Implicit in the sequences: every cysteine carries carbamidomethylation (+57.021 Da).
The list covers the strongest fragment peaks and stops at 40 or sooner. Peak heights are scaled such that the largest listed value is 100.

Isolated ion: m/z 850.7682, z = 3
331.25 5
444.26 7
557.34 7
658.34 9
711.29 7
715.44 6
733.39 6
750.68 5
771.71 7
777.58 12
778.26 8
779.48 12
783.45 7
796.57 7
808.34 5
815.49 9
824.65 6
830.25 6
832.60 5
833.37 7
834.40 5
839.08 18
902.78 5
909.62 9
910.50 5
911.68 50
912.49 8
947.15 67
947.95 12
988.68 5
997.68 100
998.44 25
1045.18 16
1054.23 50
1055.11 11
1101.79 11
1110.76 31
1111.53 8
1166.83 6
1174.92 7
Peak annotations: 733.39: y5, 911.68: y15++, 947.15: y16++, 997.68: y17++, 1054.23: y18++, 1110.76: y19++, 1174.92: y20++, 331.25: b3, 444.26: b4, 557.34: b5, 658.34: b6, 1166.83: b11, 909.62: b17++, 715.44: y5-H2O, 988.68: y17-H2O++, 1045.18: y18-H2O++, 1101.79: y19-H2O++, 777.58: y20-H2O+++, 711.29: b7-H2O, 815.49: a8
Rank 1: AMQLLTANPLIDGHNDLPWQFR
Conf.: fairly confident, 90%
Modified residues: none
Calculated mass: 2549.2849 Da
Mass error: -0.8 ppm
Share of listed intensity explained: 71%
Backbone bonds with an ion: 8 of 21
Protein: Dipeptidase (CGI_10017778, K1QAA3)
Protein positions: 76-97
Taxon: Magallana gigas
Measured neutral mass: 2549.283 Da
Stretches of unproven order: A1-M2, N8-I11, D12-L17, P18-R22

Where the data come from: Sample source (organism): Magallana gigas. The sample: material: gill mitochondria; extract: phosphoprotein-enriched mitochondrial proteins. Enzyme: trypsin. Fragment masses are of low resolution, good to about 0.5 m/z.